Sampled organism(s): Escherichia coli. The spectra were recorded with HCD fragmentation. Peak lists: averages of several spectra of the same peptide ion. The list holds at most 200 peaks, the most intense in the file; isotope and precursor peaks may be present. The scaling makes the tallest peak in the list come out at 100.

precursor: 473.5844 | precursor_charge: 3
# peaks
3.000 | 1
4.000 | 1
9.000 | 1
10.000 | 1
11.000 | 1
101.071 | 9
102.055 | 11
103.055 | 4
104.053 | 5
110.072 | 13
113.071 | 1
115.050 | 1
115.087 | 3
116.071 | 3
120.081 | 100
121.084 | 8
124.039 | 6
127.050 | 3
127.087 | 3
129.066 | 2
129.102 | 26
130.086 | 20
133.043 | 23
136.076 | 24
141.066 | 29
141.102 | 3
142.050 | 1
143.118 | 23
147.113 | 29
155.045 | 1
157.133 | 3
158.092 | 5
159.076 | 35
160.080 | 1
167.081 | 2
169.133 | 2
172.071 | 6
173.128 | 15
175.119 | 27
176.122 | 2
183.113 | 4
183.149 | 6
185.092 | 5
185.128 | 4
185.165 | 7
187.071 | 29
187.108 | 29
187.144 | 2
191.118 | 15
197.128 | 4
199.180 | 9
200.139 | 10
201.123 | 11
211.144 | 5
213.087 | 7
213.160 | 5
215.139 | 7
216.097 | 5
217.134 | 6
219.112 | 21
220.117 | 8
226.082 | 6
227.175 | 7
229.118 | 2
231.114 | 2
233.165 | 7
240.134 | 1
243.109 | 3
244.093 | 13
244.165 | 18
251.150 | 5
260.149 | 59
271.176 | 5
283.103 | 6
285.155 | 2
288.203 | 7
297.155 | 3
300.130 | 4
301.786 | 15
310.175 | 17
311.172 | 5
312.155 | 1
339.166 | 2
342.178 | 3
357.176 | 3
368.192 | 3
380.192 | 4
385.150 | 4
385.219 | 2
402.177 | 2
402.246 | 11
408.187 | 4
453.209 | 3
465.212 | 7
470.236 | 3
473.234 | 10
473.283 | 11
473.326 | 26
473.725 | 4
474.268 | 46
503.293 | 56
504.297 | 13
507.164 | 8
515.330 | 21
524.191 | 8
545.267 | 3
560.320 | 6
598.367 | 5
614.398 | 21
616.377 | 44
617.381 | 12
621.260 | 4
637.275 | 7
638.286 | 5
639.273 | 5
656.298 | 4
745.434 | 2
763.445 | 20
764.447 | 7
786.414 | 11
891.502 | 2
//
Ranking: {"GEGLGNQFLTNIR": "99%"}
Modified residues: none
Calculated mass: 1417.7314 Da
Cleavages seen: 10 of 12
Protein: Ribosome-binding ATPase YchF (ychF, P0ABU2)
Taxon: Escherichia coli
Interpreted peaks:
* 120.081 = imm(F)
* 503.293 = y4
* 616.377 = y5
* 159.076 = a2
* 187.071 = b2
* 175.119 = y1
* 763.445 = y6
* 244.093 = b3
* 504.297 = y4 iso1
* 617.381 = y5 iso1
* 402.246 = y3
* 102.055 = imm(E)
* 101.071 = imm(Q)
* 121.084 = imm(F) iso1
* 288.203 = y2
* 764.447 = y6 iso1
* 226.082 = b3-H2O
* 271.176 = y2-NH3
* 598.367 = y5-H2O
* 639.273 = b7-NH3
* 216.097 = a3
* 158.092 = y1-NH3
* 300.130 = internal GNQ
* 656.298 = b7
* 357.176 = b4
* 342.178 = internal GLGN
* 385.219 = y3-NH3
* 891.502 = y7
* 745.434 = y6-H2O
* 176.122 = y1 iso1
* 285.155 = internal LGN
* 339.166 = b4-H2O
* 160.080 = a2 iso1